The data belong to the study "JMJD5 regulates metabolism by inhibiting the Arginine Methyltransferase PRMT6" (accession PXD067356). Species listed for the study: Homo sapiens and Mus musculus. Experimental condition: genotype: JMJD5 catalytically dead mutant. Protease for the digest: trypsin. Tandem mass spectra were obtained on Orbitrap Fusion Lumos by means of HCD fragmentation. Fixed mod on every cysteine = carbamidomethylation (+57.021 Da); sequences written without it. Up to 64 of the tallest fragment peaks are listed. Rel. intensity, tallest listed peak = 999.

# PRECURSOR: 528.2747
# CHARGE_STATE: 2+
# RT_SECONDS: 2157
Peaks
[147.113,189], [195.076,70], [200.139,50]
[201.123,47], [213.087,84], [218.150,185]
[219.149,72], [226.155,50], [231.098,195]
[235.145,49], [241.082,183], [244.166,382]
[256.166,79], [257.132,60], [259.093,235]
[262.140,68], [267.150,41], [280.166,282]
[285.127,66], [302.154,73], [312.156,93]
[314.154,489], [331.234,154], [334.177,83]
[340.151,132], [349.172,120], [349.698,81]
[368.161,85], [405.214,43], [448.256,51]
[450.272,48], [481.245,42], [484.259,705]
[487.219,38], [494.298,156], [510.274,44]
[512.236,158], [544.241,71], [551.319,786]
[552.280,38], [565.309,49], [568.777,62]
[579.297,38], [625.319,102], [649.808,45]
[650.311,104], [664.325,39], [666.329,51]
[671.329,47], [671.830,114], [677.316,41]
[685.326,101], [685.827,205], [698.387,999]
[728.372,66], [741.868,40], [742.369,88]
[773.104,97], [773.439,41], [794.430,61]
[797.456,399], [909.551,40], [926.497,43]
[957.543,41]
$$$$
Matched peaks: 147.113 -> y(1) +K, 218.150 -> y(2) +A, 331.234 -> y(3) +L, 494.298 -> y(4) +Y, 551.319 -> y(5) +G, 698.387 -> y(6) +F, 349.698 -> y(6)^2, 797.456 -> y(7) +V, 926.497 -> y(8) +E, 259.093 -> b(2) +EE, 200.139 -> y(2)-H2O, 201.123 -> y(2)-NH3, 241.082 -> b(2)-H2O, 340.151 -> b(3)-H2O, 487.219 -> b(4)-H2O, 544.241 -> b(5)-H2O, 231.098 -> a(2), 334.177 -> GYL internal, 368.161 -> FGY internal, 405.214 -> GYLA internal, 481.245 -> FGYL internal
Shortlist:
  EEVFGYLAK | 0.99
Monoisotopic mass: 1054.5335 Da
Intensity explained: 48%
Measured neutral mass: 1054.535 Da
Residues whose order the peaks leave open: none